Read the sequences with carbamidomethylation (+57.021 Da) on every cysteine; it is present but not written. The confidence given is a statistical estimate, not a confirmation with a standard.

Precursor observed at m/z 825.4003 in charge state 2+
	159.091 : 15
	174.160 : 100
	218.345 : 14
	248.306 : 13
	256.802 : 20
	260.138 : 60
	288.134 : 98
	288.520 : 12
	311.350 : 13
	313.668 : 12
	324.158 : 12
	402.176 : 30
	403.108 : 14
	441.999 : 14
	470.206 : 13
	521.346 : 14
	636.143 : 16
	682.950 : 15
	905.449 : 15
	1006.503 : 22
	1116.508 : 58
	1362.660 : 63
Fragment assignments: 905.449 (y_8), 1006.503 (y_9 +T), 1362.660 (y_12 +NLE), 288.134 (b_2 +TW), 402.176 (b_3 +N), 260.138 (a_2), 159.091 (immonium W)
Candidates, best first:
* TWNLETGQQTWSAK, 0.90
Formula: C73H108N20O24
Mass error: +0.9 ppm
Intensity explained: 47%
Cleavages seen: 4 of 13
From protein: WD repeat-containing protein 74 (CELE_T06E6.1, O45757)
Location: 144-157
Stretches of unproven order: T1-W2, L4-E5, G7-K14

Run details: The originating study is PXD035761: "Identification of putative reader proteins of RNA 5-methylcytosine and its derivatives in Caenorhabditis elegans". Source species: Caenorhabditis elegans. Recorded for this sample: material: whole worm lysate, RNA bait pulldown; time: gravid adult; medium: NGM plates with E. coli HB101. The protease here was trypsin. The spectra were recorded on Q Exactive. Fragments with a clear isotope pattern were recalculated as singly charged ions.